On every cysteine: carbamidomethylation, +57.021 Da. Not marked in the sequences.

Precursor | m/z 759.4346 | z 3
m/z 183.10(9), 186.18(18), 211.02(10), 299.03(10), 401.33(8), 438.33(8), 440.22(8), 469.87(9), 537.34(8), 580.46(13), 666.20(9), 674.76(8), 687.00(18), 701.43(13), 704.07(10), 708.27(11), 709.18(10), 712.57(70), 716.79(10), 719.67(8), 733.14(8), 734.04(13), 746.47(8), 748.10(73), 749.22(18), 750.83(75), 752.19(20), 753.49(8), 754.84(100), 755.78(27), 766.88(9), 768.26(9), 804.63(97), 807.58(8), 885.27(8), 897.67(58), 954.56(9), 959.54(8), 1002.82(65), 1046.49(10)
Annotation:
712.57	y14²⁺
748.10	y15²⁺
804.63	y16²⁺
897.67	y17²⁺
954.56	y18²⁺
1002.82	y19²⁺
1046.49	y20²⁺
186.18	b2
401.33	y8-H2O²⁺
753.49	p-H2O³⁺
Proposed sequence: NASPLWLAPAPLLLASASATRR 90%
Modifications: none; Theoretical neutral mass: 2275.2801 Da; Share of listed intensity explained: 46%; Bond coverage: 7 of 21; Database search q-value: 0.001; Observed mass: 2275.282 Da

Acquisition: Sample organism: Methylorubrum extorquens PA1. The sample: strain: PA1; material: bacterial cells; setting: in planta (Arabidopsis thaliana phyllosphere). The protease here was trypsin. MS instrument: Orbitrap Fusion | fragmentation: HCD. Fragments were measured at unit resolution, so match them within 0.5 m/z.